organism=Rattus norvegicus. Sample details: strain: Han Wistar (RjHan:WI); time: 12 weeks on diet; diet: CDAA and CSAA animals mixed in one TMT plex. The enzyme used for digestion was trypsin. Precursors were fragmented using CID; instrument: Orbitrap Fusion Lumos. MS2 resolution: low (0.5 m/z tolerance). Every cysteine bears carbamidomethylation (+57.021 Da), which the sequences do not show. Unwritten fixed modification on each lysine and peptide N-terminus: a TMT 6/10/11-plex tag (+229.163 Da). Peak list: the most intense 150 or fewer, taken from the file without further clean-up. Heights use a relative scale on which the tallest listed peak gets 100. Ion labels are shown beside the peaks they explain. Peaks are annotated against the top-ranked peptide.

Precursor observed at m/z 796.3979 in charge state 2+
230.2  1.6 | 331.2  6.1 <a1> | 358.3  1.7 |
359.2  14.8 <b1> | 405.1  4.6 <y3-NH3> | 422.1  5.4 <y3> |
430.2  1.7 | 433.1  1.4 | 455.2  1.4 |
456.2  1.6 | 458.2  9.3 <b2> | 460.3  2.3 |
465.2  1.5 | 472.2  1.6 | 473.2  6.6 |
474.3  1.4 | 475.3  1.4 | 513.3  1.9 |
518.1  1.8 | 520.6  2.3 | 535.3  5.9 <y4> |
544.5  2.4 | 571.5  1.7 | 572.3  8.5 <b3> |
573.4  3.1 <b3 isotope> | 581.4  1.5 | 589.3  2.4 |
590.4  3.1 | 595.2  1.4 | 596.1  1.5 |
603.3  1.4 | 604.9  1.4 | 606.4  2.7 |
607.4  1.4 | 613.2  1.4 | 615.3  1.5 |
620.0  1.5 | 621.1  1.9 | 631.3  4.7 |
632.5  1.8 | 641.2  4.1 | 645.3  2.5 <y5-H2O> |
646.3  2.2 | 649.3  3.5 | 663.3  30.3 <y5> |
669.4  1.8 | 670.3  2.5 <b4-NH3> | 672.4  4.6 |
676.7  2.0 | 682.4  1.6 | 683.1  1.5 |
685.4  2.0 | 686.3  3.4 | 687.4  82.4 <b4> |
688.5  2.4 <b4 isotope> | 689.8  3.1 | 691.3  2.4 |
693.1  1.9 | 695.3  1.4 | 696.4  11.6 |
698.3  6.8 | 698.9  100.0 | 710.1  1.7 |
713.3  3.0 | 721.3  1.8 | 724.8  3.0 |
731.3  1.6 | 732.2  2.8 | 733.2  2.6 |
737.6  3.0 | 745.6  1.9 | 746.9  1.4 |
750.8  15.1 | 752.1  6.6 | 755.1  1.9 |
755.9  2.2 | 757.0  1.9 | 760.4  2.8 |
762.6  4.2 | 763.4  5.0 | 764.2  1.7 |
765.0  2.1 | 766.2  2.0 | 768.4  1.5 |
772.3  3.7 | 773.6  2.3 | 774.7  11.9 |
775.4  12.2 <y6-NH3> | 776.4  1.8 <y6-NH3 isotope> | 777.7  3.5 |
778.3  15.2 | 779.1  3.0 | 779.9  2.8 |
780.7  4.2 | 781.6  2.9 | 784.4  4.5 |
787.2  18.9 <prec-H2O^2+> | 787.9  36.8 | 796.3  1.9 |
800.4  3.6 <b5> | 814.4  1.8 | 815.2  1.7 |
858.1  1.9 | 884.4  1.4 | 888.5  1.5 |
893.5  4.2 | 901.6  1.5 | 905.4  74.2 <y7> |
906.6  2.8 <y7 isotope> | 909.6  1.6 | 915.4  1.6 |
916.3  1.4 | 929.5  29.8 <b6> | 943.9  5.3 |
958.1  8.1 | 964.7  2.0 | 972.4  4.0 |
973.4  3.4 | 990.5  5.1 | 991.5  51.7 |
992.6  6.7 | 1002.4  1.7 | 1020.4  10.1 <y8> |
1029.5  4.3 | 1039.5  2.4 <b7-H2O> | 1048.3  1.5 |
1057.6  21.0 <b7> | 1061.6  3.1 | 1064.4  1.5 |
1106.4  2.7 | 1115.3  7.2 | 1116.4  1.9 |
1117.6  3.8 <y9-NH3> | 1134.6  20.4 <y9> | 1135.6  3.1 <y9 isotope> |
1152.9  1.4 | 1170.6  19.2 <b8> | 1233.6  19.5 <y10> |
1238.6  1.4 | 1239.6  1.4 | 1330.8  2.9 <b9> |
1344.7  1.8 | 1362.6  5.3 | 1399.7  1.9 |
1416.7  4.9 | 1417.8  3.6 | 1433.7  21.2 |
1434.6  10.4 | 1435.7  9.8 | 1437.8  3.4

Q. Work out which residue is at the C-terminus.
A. R = arginine.

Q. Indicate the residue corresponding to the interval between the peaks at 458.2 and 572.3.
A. It works out to 114.1, which fits asparagine (N) (residue mass 114.0).

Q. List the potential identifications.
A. EVNDIEQICSR
Certainty: 0.99